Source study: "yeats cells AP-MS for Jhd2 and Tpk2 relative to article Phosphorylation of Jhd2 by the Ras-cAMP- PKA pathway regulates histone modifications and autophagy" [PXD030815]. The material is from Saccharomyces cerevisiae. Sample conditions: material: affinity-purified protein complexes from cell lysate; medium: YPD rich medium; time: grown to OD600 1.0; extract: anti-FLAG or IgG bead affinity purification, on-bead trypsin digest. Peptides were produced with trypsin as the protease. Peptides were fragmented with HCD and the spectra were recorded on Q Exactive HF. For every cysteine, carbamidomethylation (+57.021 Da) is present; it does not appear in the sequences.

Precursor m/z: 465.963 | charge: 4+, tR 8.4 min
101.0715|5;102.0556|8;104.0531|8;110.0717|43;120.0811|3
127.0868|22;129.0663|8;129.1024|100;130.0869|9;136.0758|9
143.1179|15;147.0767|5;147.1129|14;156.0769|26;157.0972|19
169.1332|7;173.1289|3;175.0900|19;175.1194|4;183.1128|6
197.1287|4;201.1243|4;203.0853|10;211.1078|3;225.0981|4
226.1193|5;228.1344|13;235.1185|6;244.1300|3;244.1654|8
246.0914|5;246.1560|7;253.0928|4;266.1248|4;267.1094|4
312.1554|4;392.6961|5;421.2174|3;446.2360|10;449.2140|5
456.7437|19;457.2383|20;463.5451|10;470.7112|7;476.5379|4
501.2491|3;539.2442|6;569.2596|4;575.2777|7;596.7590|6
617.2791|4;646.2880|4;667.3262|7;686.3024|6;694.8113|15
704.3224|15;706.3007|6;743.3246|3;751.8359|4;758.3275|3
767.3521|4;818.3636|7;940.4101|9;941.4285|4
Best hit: GVAMNPVDHPHGGGNHQH (99%)
Formula: C77H113N29O24S
Theoretical neutral mass: 1859.8234 Da
Cleavages seen: 10 of 17
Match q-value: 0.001
Protein: Large ribosomal subunit protein uL2B (RPL2B, P0CX46)
Position in protein: 201-218
Organism: Saccharomyces cerevisiae
Measured neutral mass: 1859.823 Da
Cleavage: one end was not made by the enzyme
Annotation: 129.1024 a2, 110.0717 immonium H, 156.0769 y1, 175.0900 int(AM-CO), 157.0972 b2, 694.8113 y13²⁺, 228.1344 b3, 463.5451 y13³⁺, 203.0853 int(AM), 940.4101 y9, 104.0531 immonium M, 169.1332 int(PV-CO), 470.7112 y9²⁺, 686.3024 y13-NH3²⁺, 706.3007 y7, 596.7590 y11²⁺, 235.1185 int(HP), 539.2442 y10²⁺, 101.0715 immonium Q, 449.2140 int(PVDH), 246.0914 int(MN), 266.1248 y2-H2O, 312.1554 int(PVD), 646.2880 y12²⁺, 253.0928 int(DH), 197.1287 int(PV), 267.1094 y2-NH3, 751.8359 y14²⁺, 225.0981 int(DH-CO), 569.2596 b17³⁺, 743.3246 y14-NH3²⁺